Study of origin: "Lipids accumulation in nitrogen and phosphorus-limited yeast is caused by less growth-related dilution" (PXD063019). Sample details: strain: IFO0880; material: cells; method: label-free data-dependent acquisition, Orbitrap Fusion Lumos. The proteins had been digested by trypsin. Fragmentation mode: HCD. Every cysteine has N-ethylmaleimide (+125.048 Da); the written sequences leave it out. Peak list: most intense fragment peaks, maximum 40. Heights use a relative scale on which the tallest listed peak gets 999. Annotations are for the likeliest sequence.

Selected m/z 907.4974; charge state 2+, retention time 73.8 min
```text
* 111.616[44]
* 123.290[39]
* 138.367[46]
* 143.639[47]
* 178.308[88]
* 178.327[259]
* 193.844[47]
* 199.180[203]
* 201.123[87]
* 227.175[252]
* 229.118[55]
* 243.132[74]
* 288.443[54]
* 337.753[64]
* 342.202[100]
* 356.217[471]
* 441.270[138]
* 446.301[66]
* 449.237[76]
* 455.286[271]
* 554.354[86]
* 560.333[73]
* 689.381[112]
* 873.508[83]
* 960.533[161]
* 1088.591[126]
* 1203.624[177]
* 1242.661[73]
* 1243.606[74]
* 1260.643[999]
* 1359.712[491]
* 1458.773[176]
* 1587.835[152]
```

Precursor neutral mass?
1812.980 Da; that is (m/z − 1.00728) times 2.

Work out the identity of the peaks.
446.30 (y4+), 560.33 (y5+), 689.38 (y6+), 873.51 (y8+), 960.53 (y9+), 1088.59 (y10+), 1203.62 (y11+), 1260.64 (y12+), 1359.71 (y13+), 1458.77 (y14+), 1587.84 (y15+), 227.18 (b2+), 356.22 (b3+), 455.29 (b4+), 554.35 (b5+), 1243.61 (y12-NH3+), 199.18 (a2+), 201.12 (int. LS), 229.12 (int. EV), 243.13 (int. LE), 342.20 (int. LEV), 441.27 (int. LEVV)

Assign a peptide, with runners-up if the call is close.
1. ILEVVGDQSALENLSVK (99%)

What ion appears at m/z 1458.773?
The ion y14+ accounts for m/z 1458.773: the last 14 residues (VVGDQSALENLSVK), charge 1+.

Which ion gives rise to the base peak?
At m/z 1260.643 the ion is y12+, which denotes the last 12 residues (GDQSALENLSVK), charge 1+.

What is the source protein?
2-methylcitrate dehydratase (AAT19DRAFT_12642, A0A2T0AGV8, Rhodotorula toruloides), residues 508 to 524 (not unique: other genes encoding it, 1).

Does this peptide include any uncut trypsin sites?
Missed cleavages: none.